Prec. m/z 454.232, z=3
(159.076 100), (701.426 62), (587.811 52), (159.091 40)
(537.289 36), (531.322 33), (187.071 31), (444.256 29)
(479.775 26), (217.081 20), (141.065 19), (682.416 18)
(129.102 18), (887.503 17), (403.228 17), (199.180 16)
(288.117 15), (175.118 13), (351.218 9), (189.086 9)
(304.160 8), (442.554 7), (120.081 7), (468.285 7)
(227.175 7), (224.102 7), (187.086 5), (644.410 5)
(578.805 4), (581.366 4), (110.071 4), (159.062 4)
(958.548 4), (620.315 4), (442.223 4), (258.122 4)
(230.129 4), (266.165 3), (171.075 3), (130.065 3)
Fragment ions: 159.076 = a2 | 159.091 = imm(W) | 175.118 = y1 | 187.071 = b2 | 189.086 = int TD-CO | 217.081 = int TD | 230.129 = int AW-CO | 258.122 = int AW | 266.165 = y4^2 | 288.117 = b3 | 304.160 = y2 | 351.218 = y6^2 | 403.228 = y3 | 444.256 = y7^2 | 479.775 = y8^2 | 531.322 = y4 | 537.289 = y9^2 | 578.805 = y10-H2O^2 | 587.811 = y10^2 | 644.410 = y5 | 701.426 = y6 | 887.503 = y7 | 958.548 = y8
Best hit: DATDAWGIKVER
Match probability: 99%
Monoisotopic mass: 1359.6783 Da; Source protein: Stomatin (STOM, P27105); Protein's organism: Homo sapiens; Stretches of unproven order: D1-A2

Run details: This one is from Homo sapiens. Sample conditions: extract: whole proteome; method: triplex SILAC (light/medium/heavy), basic reversed-phase fractionation, Q Exactive; silac mix: light lenalidomide 1 uM, medium lenalidomide 10 uM, heavy DMSO; fraction: 22. The fragments were produced by HCD.